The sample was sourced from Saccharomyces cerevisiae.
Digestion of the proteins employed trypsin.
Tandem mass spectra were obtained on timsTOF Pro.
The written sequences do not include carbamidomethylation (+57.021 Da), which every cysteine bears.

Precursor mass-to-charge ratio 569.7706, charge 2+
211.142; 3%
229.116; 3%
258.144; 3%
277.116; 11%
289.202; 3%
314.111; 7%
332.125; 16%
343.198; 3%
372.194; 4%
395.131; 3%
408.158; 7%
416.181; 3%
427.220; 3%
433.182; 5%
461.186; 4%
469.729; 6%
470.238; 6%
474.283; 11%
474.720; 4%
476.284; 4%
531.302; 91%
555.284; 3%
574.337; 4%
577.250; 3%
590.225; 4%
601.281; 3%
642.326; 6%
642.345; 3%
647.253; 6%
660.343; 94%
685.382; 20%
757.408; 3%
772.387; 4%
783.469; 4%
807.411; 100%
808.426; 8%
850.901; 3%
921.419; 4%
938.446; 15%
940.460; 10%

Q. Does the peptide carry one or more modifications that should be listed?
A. No.

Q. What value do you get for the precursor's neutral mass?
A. It is 1137.527 Da, since (m/z − 1.00728) × 2 gives that value.

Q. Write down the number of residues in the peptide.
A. Residue count: 9.

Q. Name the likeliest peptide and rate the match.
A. EAMFEGWIR (0.99)

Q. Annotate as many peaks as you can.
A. 474.283 is y(3), 531.302 is y(4), 660.343 is y(5), 807.411 is y(6), 938.446 is y(7), 469.729 is y(7)^2, 332.125 is b(3), 921.419 is y(7)-NH3, 461.186 is b(4)-H2O, 590.225 is b(5)-H2O, 647.253 is b(6)-H2O, 277.116 is internal FE, 408.158 is internal MFE

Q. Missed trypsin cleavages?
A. None present.

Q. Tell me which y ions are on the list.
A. y3, y4, y5, y6 and y7.

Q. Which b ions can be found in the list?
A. b3.